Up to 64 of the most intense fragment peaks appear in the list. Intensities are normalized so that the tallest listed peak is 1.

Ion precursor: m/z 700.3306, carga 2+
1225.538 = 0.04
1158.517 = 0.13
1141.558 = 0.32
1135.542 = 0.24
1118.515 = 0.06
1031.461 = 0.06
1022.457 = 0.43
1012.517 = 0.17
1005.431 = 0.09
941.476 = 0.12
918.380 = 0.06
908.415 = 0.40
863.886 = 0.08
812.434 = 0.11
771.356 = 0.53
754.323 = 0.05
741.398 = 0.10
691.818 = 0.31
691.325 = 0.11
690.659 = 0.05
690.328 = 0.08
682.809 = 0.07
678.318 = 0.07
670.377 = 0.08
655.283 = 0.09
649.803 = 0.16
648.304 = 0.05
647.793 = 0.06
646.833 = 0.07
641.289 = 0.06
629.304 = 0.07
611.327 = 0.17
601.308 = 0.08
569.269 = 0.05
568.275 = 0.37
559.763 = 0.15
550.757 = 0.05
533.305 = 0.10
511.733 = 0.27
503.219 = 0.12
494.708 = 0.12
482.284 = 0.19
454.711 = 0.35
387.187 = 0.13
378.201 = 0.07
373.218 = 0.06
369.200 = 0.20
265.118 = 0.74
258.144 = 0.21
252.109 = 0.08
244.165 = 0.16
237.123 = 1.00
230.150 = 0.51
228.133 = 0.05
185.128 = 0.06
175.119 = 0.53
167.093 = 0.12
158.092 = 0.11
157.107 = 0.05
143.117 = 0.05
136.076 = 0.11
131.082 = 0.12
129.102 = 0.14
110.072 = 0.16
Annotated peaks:
175.119  y1 +R
369.200  y2 +H[Carbamidomethyl]
482.284  y3 +L
611.327  y4 +E
771.356  y5 +C[Carbamidomethyl]
908.415  y6 +H
454.711  y6²⁺
1022.457  y7 +N
511.733  y7²⁺
1135.542  y8 +L
568.275  y8²⁺
649.803  y9²⁺ +Y
265.118  b2 +TY
378.201  b3 +L
629.304  b5 +NH
918.380  b7 +C[Carbamidomethyl]E
1031.461  b8 +L
1225.538  b9 +H[Carbamidomethyl]
157.107  y1-H2O
158.092  y1-NH3
754.323  y5-NH3
1005.431  y7-NH3
503.219  y7-NH3²⁺
1118.515  y8-NH3
559.763  y8-NH3²⁺
641.289  y9-NH3²⁺
237.123  a2
601.308  a5
691.325  parent-H2O²⁺
691.818  parent-NH3²⁺
228.133  int LN
252.109  int NH
110.072  Imm-H
136.076  Imm-Y
Peptide: TYLNHC[Carbamidomethyl]ELH[Carbamidomethyl]R
Confidence: 0.90
Also possible: none
Molecular formula: C59H90N20O18S; Precursor mass error: +0.3 ppm; Share of listed intensity explained: 68%; Backbone bonds with an ion: 9 of 9; Protein: Follistatin-related protein 1 (FSTL1, Q12841); Protein's organism: Homo sapiens; Neutral mass: 1398.647 Da; Residues the ladder does not order: none

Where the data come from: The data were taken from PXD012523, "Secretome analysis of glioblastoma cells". Organism: Homo sapiens. Sample conditions: strain: LN308 glioblastoma cell line; material: conditioned medium (secretome); medium: serum-free DMEM; extract: ethanol-precipitated proteins, tryptic digest. Protease: trypsin. Peptides were fragmented with HCD and the spectra were recorded on Q Exactive.